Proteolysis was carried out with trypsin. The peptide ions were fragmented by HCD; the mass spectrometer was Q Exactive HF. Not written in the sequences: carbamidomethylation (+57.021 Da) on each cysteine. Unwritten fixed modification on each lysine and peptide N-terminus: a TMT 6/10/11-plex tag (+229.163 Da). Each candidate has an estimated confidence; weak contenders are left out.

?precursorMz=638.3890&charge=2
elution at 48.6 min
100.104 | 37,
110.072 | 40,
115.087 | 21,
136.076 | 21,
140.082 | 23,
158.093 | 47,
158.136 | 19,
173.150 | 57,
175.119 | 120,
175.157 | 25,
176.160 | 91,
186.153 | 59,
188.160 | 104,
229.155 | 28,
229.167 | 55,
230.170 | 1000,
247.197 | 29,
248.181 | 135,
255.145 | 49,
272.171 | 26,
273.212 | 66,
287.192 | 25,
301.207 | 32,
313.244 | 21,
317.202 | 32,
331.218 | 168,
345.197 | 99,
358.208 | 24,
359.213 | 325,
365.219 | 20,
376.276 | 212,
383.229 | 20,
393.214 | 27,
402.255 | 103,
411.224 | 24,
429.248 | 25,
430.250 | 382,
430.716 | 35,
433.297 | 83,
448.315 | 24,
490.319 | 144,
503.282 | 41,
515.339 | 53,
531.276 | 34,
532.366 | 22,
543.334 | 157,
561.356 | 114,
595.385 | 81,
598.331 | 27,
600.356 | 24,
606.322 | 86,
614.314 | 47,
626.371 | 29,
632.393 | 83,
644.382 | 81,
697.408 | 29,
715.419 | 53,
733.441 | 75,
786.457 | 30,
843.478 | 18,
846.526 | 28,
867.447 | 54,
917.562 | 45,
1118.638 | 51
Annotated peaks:
y(1) +K: 376.276
y(2) +G: 433.297
y(3) +G: 490.319
y(4) +A: 561.356
y(5) +A: 632.393
y(6) +T: 733.441
y(7) +I: 846.526
y(8) +A: 917.562
b(1) +E: 359.213
b(2) +A: 430.250
b(3) +I: 543.334
b(4) +T: 644.382
b(5) +A: 715.419
b(6) +A: 786.457
b(7) +G: 843.478
b(4)-H2O: 626.371
b(5)-H2O: 697.408
a(1): 331.218
a(2): 402.255
a(3): 515.339
intact tag: 230.170
Peptide candidates:
1. EAITAAGGK | high, 99%
Mods: only the fixed ones
Elemental formula: C50[13C]8H100N12[15N]2O17
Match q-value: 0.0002
Precursor neutral mass: 1274.763 Da
Residues the ladder does not order: none